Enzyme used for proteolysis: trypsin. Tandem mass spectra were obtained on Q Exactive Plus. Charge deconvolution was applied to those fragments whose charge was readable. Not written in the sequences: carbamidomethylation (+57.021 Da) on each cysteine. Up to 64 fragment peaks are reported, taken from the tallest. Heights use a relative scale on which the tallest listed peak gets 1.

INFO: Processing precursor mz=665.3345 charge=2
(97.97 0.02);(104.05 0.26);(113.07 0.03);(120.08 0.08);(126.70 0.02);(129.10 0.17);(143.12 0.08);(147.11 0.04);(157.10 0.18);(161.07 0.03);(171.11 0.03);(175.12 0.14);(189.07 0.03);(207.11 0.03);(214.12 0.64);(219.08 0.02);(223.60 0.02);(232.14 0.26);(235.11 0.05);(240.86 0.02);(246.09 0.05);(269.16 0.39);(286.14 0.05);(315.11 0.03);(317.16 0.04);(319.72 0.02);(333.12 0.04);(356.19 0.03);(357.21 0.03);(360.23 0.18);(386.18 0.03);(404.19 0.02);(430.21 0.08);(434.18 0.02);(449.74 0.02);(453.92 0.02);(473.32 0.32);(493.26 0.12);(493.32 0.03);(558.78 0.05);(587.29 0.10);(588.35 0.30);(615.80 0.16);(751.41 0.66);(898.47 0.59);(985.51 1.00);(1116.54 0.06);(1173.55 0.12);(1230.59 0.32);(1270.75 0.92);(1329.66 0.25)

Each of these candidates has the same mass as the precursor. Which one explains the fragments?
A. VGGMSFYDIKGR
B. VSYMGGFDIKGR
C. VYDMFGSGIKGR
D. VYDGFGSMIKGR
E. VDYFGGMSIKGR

The answer is VGGMSFYDIKGR, option A. Ion matches (b and y): 18 for A, 7 for B, 6 for C, 6 for D and 6 for E.

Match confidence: very strong
Peak assignments:
175.12 y(1)
232.14 y(2)
360.23 y(3)
473.32 y(4)
588.35 y(5)
751.41 y(6)
898.47 y(7)
449.74 y(7)++
985.51 y(8)
493.26 y(8)++
1116.54 y(9)
558.78 y(9)++
1173.55 y(10)
587.29 y(10)++
1230.59 y(11)
615.80 y(11)++
157.10 b(2)
214.12 b(3)
129.10 a(2)
1329.66 precursor
161.07 internal-GM-CO
189.07 internal-GM
207.11 internal-SF-CO
219.08 internal-MS
235.11 internal-SF
246.09 internal-GGM
333.12 internal-GGMS
357.21 internal-DIK
104.05 immonium M
120.08 immonium F